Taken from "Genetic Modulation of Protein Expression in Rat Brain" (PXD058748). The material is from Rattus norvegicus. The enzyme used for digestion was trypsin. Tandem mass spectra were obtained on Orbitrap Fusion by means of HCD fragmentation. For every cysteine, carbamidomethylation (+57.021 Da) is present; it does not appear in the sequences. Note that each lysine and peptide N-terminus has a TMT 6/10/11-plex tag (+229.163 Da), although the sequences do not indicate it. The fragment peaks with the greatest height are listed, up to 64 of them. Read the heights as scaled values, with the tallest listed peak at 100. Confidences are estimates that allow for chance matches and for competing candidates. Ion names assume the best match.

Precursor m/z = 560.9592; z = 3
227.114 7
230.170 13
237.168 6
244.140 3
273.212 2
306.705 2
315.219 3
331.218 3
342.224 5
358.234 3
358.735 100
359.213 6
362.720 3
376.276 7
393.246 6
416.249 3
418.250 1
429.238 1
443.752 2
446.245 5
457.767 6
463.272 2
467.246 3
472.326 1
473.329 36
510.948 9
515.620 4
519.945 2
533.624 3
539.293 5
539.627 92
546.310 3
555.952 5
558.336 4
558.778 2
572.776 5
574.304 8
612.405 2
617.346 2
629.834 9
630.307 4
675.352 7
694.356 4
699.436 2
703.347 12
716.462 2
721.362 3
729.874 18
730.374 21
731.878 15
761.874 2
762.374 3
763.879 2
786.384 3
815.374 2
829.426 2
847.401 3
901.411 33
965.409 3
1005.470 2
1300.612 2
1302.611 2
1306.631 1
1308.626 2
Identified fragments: 376.276 is y1 +K; 473.329 is y2 +P; 237.168 is y2 2+; 315.219 is y3 2+ +R; 716.462 is y4 +S; 358.735 is y4 2+; 416.249 is y5 2+ +D; 359.213 is b1 +E; 446.245 is b2 +S; 574.304 is b3 +Q; 703.347 is b4 +E; 965.409 is b6 +M[+15.9949]D; 612.405 is y3-NH3; 306.705 is y3-NH3 2+; 699.436 is y4-NH3; 786.384 is b5-CH4SO; 901.411 is b6-CH4SO; 331.218 is a1; 418.250 is a2; 546.310 is a3; 675.352 is a4; 539.627 is precursor-CH4SO 3+; 230.170 is intact tag
First choice: ESQEM[+15.9949]DSRPK (0.99)
Mods: oxidation on M5
Elemental formula: C63[13C]8H119N17[15N]2O25S
Bonds covered: 9 of 9
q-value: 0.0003
Species: Rattus norvegicus
Residues whose order the peaks leave open: none